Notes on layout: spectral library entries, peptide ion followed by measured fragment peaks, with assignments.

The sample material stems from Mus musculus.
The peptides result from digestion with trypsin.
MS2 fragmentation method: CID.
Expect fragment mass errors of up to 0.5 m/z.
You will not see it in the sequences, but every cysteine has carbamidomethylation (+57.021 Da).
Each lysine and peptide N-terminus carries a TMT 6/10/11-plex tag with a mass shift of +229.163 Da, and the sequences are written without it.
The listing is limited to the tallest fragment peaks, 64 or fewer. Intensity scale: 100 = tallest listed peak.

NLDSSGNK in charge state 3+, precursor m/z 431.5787
172.04	2	?
230.11	1	?
237.15	1	?
245.77	10	y2(2+)
265.72	2	?
274.33	14	y3(2+)
286.66	1	?
309.34	1	?
317.77	6	y4(2+)
330.19	2	?
343.91	1	?
346.14	1	?
350.98	2	?
352.46	1	?
353.25	1	?
355.88	3	?
359.47	1	?
361.14	3	y5(2+)
361.85	1	?
364.80	15	b5-18(2+)
373.84	6	?
376.17	15	y1
377.18	4	y1 isotope
384.28	4	?
393.40	23	?
396.64	28	?
397.44	3	?
400.38	2	?
402.40	12	b6(2+)
404.15	3	?
405.39	1	?
410.37	2	?
414.04	12	?
415.80	1	?
416.78	1	?
419.92	83	?
423.02	3	?
425.72	100	precursor-18(3+)
427.02	1	?
441.25	1	?
442.15	1	?
450.42	9	?
459.01	4	b7(2+)
459.65	5	?
473.06	1	?
490.19	11	y2
491.12	4	y2 isotope
530.20	3	y3-17
531.14	1	y3-17 isotope
547.18	6	y3
548.18	2	y3 isotope
550.39	1	?
568.35	1	?
569.07	2	?
569.72	2	?
572.11	3	b3
573.07	2	b3 isotope
659.16	4	b4
660.20	2	b4 isotope
728.14	2	?
746.19	5	b5
747.19	2	b5 isotope
803.20	3	b6
804.25	1	b6 isotope
Confidence: secure

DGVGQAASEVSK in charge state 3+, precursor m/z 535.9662
230.08	7	?
230.98	2	?
272.05	3	?
301.12	5	?
356.20	3	?
376.21	38	y1
377.15	4	y1 isotope
379.18	2	?
412.92	2	?
414.47	8	?
415.18	4	?
457.98	4	?
458.95	3	?
461.96	2	?
463.12	52	y2
464.13	5	y2 isotope
483.60	3	?
485.17	3	?
486.13	5	?
487.19	4	?
500.76	3	?
504.16	3	?
509.41	7	?
513.59	17	b9-18(2+)
514.43	11	?
517.84	2	?
522.64	22	b9(2+)
523.85	12	?
526.74	10	?
527.81	3	?
529.78	20	precursor-18(3+)
558.20	4	b4
562.20	12	y3
563.11	3	y3 isotope
572.18	100	b10(2+)
585.06	2	?
586.10	2	?
606.66	4	?
615.17	7	?
615.82	70	b11(2+)
616.99	4	?
652.61	3	?
656.22	3	?
657.16	3	?
691.08	2	?
711.11	3	?
712.08	3	?
741.23	3	?
742.19	4	?
769.13	3	?
770.21	4	?
800.16	5	?
824.27	3	?
825.17	2	?
828.08	3	?
841.28	3	?
895.17	2	?
896.33	4	?
912.19	6	?
913.21	6	?
914.13	6	?
915.16	9	b8
916.17	6	b8 isotope
1044.34	3	b9
Confidence: secure